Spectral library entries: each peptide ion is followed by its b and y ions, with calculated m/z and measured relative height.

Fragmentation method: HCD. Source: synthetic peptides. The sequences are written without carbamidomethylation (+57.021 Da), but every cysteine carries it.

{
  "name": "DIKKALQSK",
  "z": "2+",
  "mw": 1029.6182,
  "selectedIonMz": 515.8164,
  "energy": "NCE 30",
  "peak_mz": [147.1128, 229.1183, 234.1448, 337.7134, 357.2133, 362.2034, 401.7609, 442.7636, 458.3029, 475.2875, 485.3082, 546.3246, 556.3453, 669.4294, 674.4196, 797.4880, 802.5145, 884.5200],
  "RelativeIntensity": [170, 100, 260, 10, 40, 70, 1000, 10, 980, 120, 60, 460, 90, 50, 760, 110, 400, 50],
  "ann": ["y1", "b2", "y2", "y6++", "b3", "y3", "y7++", "b8++", "y8++", "y4", "b4", "y5", "b5", "b6", "y6", "b7", "y7", "b8"]
}

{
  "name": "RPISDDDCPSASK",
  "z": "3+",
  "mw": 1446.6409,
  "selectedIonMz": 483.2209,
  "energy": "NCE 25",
  "peak_mz": [147.1128, 234.1448, 245.1370, 254.1611, 305.1819, 325.1523, 342.6692, 367.2452, 382.6658, 392.2140, 400.1827, 454.2773, 480.1980, 489.2667, 569.3042, 649.2974, 684.3311, 764.3243, 799.3581, 879.3513, 959.3887],
  "RelativeIntensity": [20, 50, 230, 80, 50, 100, 50, 200, 20, 90, 230, 70, 80, 1000, 100, 140, 150, 60, 380, 20, 90],
  "ann": ["y1", "y2", "y5++", "b2", "y3", "y6++", "b6++", "b3", "y7++", "y4", "b7++", "b4", "b8++", "y5", "b5", "y6", "b6", "y7", "b7", "y8", "b8"]
}

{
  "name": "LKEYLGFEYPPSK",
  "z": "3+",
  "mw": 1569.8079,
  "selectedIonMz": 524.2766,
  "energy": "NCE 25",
  "peak_mz": [147.1128, 214.6288, 234.1448, 242.1863, 296.1605, 324.1918, 331.1976, 360.6818, 371.2289, 426.2367, 428.2504, 434.2160, 462.7267, 490.7580, 519.2687, 534.2922, 572.2897, 591.3137, 647.3763, 704.3978, 720.3563, 729.3692, 851.4662, 867.4247, 924.4462, 980.5088, 1143.5721],
  "RelativeIntensity": [20, 150, 30, 50, 120, 10, 170, 20, 20, 50, 1000, 130, 30, 110, 20, 80, 20, 710, 120, 270, 500, 70, 170, 150, 130, 240, 30],
  "ann": ["y1", "y4++", "y2", "b2", "y5++", "b5++", "y3", "y6++", "b3", "b7++", "y4", "y7++", "y8++", "b8++", "y9++", "b4", "b9++", "y5", "b5", "b6", "y6", "y12++", "b7", "y7", "y8", "b8", "b9"]
}

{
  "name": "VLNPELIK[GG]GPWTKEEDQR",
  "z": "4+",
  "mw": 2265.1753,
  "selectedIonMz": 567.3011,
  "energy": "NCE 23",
  "peak_mz": [175.1190, 213.1598, 303.1775, 327.2027, 396.8596, 415.8668, 496.5794, 534.2741, 546.2595, 547.2471, 553.2980, 571.9688, 594.7858, 614.9830, 623.2966, 647.3339, 655.3423, 666.3821, 676.2897, 685.3482, 723.0429, 744.3655, 779.4662, 800.9075, 857.4496, 921.9709, 970.4973],
  "RelativeIntensity": [10, 290, 180, 110, 20, 10, 70, 50, 30, 10, 60, 30, 80, 30, 240, 760, 60, 120, 20, 1000, 240, 210, 20, 70, 60, 30, 60],
  "ann": ["y1", "b2", "y2", "b3", "y9+++", "y10+++", "y11+++", "y12+++", "y8++", "y4", "b5", "y13+++", "y9++", "y14+++", "y10++", "y15+++", "b16+++", "b6", "y5", "y16+++", "y17+++", "y11++", "b7", "y12++", "y13++", "y14++", "y15++"]
}

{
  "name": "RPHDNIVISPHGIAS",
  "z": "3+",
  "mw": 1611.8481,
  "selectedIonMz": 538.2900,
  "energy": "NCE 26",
  "peak_mz": [106.0499, 177.0870, 253.6271, 254.1611, 310.6486, 367.1906, 391.2201, 416.7249, 440.7480, 473.2669, 484.2514, 506.2470, 516.7829, 581.3042, 620.2899, 633.8387, 668.3362, 680.3544, 718.8915, 733.3740, 754.4100, 781.4203, 832.4424, 880.4887],
  "RelativeIntensity": [138, 92, 46, 92, 431, 1000, 123, 461, 46, 92, 77, 31, 46, 169, 200, 31, 246, 46, 62, 385, 108, 508, 154, 215],
  "ann": ["y1", "y2", "b4++", "b2", "b5++", "b6++", "b3", "b7++", "y9++", "b8++", "y5", "b4", "b9++", "y6", "b5", "b11++", "y7", "y13++", "b13++", "b6", "b14++", "y8", "b7", "y9"]
}

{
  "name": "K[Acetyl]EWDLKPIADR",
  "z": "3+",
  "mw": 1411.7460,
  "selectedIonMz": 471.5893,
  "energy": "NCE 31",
  "peak_mz": [175.1190, 286.1635, 300.1554, 350.2110, 361.1830, 406.7531, 464.2665, 474.2671, 486.2347, 557.3062, 571.3198, 601.2617, 621.8275, 699.4148, 714.3457, 812.4988, 927.5258],
  "RelativeIntensity": [140, 310, 220, 10, 180, 20, 10, 120, 80, 120, 1000, 190, 30, 60, 20, 40, 20],
  "ann": ["y1", "y5++", "b2", "y6++", "y3", "y7++", "y8++", "y4", "b3", "y9++", "y5", "b4", "y10++", "y6", "b5", "y7", "y8"]
}

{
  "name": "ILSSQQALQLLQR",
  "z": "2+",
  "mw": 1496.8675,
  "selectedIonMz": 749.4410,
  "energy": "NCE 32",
  "peak_mz": [175.1190, 227.1754, 303.1775, 314.2074, 401.2395, 416.2616, 485.2956, 529.3456, 549.3250, 636.3569, 657.4042, 692.8990, 728.3937, 770.4883, 841.5254, 969.5840, 1082.6205, 1097.6426, 1184.6746, 1271.7067, 1384.7906],
  "RelativeIntensity": [430, 670, 420, 180, 30, 460, 10, 490, 30, 20, 630, 40, 60, 720, 1000, 770, 20, 330, 330, 840, 40],
  "ann": ["y1", "b2", "y2", "b3", "b4", "y3", "y8++", "y4", "y9++", "y11++", "y5", "y12++", "b7", "y6", "y7", "y8", "b10", "y9", "y10", "y11", "y12"]
}